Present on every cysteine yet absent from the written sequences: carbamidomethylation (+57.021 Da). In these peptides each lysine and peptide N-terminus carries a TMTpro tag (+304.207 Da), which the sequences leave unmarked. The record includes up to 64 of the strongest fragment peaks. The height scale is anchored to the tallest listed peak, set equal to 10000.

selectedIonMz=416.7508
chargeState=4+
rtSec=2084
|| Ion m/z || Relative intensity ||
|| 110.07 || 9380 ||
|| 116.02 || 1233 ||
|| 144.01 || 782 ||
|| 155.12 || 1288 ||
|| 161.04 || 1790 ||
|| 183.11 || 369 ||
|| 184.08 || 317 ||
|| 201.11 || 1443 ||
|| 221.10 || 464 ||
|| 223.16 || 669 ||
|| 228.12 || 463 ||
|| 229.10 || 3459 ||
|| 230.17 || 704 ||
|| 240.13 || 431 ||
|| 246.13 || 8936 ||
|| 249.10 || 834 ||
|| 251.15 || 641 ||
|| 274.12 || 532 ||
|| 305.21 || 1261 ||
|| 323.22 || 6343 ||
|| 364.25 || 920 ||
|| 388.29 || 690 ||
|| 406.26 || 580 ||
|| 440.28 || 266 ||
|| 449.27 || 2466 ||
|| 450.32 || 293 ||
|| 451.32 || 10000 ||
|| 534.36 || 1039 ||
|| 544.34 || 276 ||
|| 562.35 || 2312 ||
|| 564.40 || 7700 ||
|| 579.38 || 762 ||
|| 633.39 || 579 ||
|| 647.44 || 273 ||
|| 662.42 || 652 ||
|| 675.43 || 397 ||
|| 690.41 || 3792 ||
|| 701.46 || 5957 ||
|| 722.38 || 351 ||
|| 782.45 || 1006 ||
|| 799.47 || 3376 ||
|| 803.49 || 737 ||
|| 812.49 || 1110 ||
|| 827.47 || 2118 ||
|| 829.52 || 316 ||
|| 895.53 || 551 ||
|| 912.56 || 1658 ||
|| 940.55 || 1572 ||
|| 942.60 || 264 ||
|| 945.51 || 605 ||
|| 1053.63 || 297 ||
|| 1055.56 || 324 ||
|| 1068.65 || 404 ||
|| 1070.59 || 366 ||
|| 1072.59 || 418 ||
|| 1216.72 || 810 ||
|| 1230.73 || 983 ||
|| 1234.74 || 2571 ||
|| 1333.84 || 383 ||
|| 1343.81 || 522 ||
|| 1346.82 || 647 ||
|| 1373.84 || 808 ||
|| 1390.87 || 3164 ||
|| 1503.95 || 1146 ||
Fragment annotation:
  451.32 y1 +K
  564.40 y2 +L
  701.46 y3 +H
  829.52 y4 +Q
  942.60 y5 +I
  722.38 b4
  812.49 y4-17
  1068.65 y7-18
  945.51 b6-18
  110.07 imm H
  305.21 cleaved tag
Top hit: CLGSIQHLK
Estimated probability: 45%
Competing matches: CIGSIQHLK (45%)
Precursor neutral mass: 1662.974 Da

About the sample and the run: Source species: Rattus norvegicus. Recorded for this sample: material: hippocampus; time: young adult (8 weeks old at start); tmt mix: ethanol gavage and water gavage rats; fraction: 15. Digest: trypsin. Measurements were performed with Q Exactive HF as the instrument.